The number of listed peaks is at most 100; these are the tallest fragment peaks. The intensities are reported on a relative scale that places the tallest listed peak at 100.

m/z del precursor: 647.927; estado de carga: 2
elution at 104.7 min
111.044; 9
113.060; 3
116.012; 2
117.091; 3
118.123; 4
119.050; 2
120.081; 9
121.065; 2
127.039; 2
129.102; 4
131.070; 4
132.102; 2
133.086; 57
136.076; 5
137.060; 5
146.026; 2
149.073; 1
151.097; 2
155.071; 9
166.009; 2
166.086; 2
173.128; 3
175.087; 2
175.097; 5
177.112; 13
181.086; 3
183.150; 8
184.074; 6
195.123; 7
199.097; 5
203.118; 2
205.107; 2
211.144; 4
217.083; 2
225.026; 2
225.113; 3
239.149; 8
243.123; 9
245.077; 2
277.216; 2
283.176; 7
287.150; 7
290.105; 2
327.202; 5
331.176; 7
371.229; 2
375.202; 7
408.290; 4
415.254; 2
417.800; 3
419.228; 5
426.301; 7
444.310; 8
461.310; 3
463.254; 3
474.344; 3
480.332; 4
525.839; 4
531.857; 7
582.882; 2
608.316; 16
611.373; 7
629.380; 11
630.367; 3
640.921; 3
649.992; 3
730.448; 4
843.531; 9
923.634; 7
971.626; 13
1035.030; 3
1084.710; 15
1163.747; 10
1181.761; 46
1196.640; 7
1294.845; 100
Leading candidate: LPIKLRLIDTL
How sure: 99%
Formula: C61H111N15O15; Monoisotopic mass: 1293.8384 Da; Backbone bonds with an ion: 9 of 10; Protein match: 26S proteasome non-ATPase regulatory subunit 12 (PSMD12, O00232); Protein positions: 118-128; Precursor neutral mass: 1293.839 Da; Order taken from the database: R6-L7
Peak identities: y1 132.102, y6 730.448, y7 843.531, y8 971.626, y9 1084.710, y10 1181.761, b2 211.144, b7^2 417.800, b8^2 474.344, b9^2 531.857, b10 1163.747, a2 183.150, prec 1294.845

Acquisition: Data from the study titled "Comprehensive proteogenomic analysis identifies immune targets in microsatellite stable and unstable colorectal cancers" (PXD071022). Biological source: Homo sapiens. Conditions of this sample: material: primary tumor tissue (rectum); clinical group: rectum adenocarcinoma; extract: HLA class I peptides (W6/32 immunoprecipitation). Take into account that no protease digestion was applied to these peptides. Run on Orbitrap Ascend.